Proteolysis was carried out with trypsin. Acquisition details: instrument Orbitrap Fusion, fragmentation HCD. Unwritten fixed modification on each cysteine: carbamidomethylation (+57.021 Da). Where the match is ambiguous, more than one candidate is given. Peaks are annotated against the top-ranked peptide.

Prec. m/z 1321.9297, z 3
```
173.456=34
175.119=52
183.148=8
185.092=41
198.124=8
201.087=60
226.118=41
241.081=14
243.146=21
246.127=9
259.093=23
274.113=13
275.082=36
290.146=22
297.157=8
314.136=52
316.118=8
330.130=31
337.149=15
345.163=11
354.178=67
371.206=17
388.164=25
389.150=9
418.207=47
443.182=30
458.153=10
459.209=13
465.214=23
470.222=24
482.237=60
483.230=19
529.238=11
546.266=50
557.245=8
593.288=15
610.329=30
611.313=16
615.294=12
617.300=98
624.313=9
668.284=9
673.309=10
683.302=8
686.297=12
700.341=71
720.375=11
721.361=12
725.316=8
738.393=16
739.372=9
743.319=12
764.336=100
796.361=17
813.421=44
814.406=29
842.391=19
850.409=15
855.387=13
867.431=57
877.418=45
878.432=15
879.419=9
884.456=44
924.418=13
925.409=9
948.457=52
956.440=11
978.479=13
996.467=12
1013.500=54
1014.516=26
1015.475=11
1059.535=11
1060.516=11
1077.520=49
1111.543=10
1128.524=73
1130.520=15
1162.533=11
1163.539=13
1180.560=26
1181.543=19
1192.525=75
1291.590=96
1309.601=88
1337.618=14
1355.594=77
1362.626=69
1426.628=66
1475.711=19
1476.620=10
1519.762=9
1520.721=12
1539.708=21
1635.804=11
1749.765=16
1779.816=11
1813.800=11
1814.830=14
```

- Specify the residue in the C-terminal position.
  Arginine (R)

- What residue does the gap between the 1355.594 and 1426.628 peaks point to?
  The gap amounts to 71.034; the matching residue is alanine (A) at residue mass 71.037.

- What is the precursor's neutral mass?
  Take the m/z, subtract 1.00728, multiply what remains by 3, and you get 3962.767 Da.

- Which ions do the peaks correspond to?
  y6 (764.336), y5 (617.300), b11-18 (1291.590), b11 (1309.601), y11 (1355.594), y10 (1192.525), y10-64 (1128.524), y6-64 (700.341), y12-64 (1362.626), internal PQQ (354.178), y12 (1426.628), internal AE (201.087), internal PQQQ (482.237), y9-64 (1013.500), b3 (314.136), y8 (948.457), y1 (175.119), y4 (546.266), y3 (418.207), y7 (877.418), y7-64 (813.421), y8-64 (884.456), internal PQ (226.118), b2 (185.092), internal NC (275.082), internal AEE (330.130), internal PQQQK (610.329), b4 (443.182), b10 (1180.560), internal NCL (388.164), internal PLGSD (470.222), internal EE (259.093), y2 (290.146), y13 (1539.708), y13-64 (1475.711), b7 (796.361), internal PQQQKQ (738.393), internal EE-18 (241.081), b10-17 (1163.539), b8 (924.418), b10-18 (1162.533), y15 (1813.800), y4-17 (529.238), b6 (668.284), b13 (1519.762), internal PQ-28 (198.124)

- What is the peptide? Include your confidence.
  1. [Acetyl]-AAEEPQQQKQEPLGSDSEGVNCLAYDEAIM[Oxidation]AQQDR (99%)

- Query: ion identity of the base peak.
  m/z 764.336 corresponds to y6, i.e. the last 6 residues (MAQQDR), charge 1+.